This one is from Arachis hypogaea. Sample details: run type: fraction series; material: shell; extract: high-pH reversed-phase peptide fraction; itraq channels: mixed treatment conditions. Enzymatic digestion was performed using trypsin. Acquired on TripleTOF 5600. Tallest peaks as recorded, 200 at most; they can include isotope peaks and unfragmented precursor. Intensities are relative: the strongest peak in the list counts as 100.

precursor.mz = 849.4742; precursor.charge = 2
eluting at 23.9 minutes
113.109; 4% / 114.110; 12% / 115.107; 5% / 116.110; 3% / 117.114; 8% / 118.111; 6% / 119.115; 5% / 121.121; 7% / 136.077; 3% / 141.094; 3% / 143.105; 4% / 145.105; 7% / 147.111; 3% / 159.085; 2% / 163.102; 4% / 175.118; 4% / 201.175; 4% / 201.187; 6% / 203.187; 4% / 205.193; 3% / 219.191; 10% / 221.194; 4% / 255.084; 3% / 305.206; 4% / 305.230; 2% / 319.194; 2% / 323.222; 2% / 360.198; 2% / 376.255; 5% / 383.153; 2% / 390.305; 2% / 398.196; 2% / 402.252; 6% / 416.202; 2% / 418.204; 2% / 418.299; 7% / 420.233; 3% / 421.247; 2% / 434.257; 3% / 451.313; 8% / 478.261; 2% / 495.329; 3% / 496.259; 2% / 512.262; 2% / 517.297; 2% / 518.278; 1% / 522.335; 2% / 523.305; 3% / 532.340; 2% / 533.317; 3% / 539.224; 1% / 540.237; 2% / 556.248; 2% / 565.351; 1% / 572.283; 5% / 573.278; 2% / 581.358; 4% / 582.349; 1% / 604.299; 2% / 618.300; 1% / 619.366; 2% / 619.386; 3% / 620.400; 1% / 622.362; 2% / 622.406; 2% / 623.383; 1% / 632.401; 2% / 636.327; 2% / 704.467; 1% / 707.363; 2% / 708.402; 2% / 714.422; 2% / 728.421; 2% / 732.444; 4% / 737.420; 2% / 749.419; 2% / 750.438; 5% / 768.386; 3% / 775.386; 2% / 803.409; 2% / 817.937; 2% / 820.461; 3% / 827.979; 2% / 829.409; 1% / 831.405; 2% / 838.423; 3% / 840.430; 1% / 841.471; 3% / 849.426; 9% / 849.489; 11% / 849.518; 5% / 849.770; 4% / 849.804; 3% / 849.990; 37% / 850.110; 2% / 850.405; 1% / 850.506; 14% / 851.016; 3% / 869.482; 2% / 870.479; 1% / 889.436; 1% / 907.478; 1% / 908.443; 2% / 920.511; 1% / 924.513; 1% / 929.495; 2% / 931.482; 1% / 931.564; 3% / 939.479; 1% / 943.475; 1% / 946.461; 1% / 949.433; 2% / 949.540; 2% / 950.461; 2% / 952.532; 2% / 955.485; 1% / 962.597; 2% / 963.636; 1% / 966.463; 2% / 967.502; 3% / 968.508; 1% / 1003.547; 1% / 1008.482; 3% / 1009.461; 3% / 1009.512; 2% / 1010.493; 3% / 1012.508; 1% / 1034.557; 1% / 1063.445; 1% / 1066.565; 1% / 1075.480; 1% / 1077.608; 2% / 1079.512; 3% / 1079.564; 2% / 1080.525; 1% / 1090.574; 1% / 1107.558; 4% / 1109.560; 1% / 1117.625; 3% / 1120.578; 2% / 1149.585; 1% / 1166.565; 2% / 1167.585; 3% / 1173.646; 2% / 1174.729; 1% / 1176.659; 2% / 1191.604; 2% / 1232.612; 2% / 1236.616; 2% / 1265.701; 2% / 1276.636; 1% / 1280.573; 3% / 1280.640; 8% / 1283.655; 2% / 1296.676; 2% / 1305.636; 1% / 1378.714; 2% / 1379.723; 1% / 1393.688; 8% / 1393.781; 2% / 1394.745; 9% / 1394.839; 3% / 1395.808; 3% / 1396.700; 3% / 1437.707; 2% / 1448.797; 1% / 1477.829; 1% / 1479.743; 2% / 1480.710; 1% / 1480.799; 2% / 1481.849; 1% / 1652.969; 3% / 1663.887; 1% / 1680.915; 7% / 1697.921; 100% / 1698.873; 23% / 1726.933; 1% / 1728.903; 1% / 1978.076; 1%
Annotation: y1 +R = 175.118, y3 +IN = 402.252, y5 +SD = 604.299, y8 +QAY = 966.463, y9 +I = 1079.564, y10 +S = 1166.565, y11 +N = 1280.640, b1 +[iTRAQ8plex]-L = 418.299, b2 +N = 532.340, b3 +S = 619.366, b4 +I = 732.444, b6 +QA = 931.564, b9 +YSD = 1296.676, y8-NH3 = 949.433, b7-NH3 = 1077.608, a1 = 390.305, precursor = 1697.921, imm. Y = 136.077, tag reporter = 113.109, tag reporter = 114.110, tag reporter = 115.107, tag reporter = 116.110, tag reporter = 117.114, tag reporter = 118.111, tag reporter = 119.115, tag reporter = 121.121
Rank 1: [iTRAQ8plex]-LNSIQAYSDINR (prob. 90%)
Formula: C66[13C]7H120N21[15N]O24
Theoretical neutral mass: 1696.9051 Da
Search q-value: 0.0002